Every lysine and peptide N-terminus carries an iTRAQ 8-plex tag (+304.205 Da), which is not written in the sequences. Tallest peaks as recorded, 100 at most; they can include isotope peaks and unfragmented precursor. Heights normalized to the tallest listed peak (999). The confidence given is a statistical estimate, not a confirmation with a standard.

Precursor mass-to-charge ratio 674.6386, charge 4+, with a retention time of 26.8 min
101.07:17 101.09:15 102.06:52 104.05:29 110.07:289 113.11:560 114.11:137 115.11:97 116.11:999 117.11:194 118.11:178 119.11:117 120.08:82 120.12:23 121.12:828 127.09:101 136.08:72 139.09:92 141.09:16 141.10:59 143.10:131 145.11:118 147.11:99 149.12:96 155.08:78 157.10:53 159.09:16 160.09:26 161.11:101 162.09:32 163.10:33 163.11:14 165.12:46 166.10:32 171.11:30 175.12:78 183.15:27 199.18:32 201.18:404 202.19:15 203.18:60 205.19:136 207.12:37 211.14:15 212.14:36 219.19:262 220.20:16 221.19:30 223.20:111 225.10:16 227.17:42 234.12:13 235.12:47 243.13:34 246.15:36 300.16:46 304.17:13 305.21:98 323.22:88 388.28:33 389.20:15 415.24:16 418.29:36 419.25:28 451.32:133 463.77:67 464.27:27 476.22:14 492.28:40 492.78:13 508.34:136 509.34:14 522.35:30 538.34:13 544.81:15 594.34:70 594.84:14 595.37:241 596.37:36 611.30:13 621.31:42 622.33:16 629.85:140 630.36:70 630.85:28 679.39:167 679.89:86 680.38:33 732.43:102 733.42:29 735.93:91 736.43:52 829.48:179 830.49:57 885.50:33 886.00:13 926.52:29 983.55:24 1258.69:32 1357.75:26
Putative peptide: NSDRTPLVAVLLEGPPHSGK (99%)
Elemental formula: C105[13C]14H199N33[15N]2O35
Theoretical neutral mass: 2694.5278 Da
Error: -0.9 ppm
Matched intensity: 64%
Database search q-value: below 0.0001
Precursor neutral mass: 2694.525 Da
Stretches of unproven order: S2-D3, R4-L7, L12-E13
Annotation: 116.11 reporter | 121.12 reporter | 113.11 reporter | 110.07 Imm-H | 595.37 y3 | 117.11 reporter | 829.48 y5 | 118.11 reporter | 679.39 b10++ | 629.85 b9++ | 114.11 reporter | 508.34 y2 | 451.32 y1 | 119.11 reporter | 732.43 y4 | 305.21 tag ion | 115.11 reporter | 735.93 b11++ | 679.89 b10++ isotope | 630.36 b9++ isotope | 594.34 b8++ | 463.77 y6++ | 830.49 y5 isotope | 102.06 Imm-E | 736.43 b11++ isotope | 300.16 internal LEG | 621.31 b3 | 492.28 y7++ | 596.37 y3 isotope | 246.15 y2-NH3++ | 885.50 b14++ | 1258.69 b9 | 926.52 y6 | 419.25 b1 | 630.85 b9++ 2nd isotope | 1357.75 b10 | 983.55 y7 | 120.12 reporter | 415.24 y5++ | 544.81 b7++ | 594.84 b8++ isotope | 476.22 internal PPHSG | 509.34 y2 isotope | 492.78 y7++ isotope | 886.00 b14++ isotope

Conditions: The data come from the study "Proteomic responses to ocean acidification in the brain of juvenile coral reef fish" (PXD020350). Biological source: Acanthochromis polyacanthus. Protease used: trypsin. The spectra were recorded on Q Exactive HF.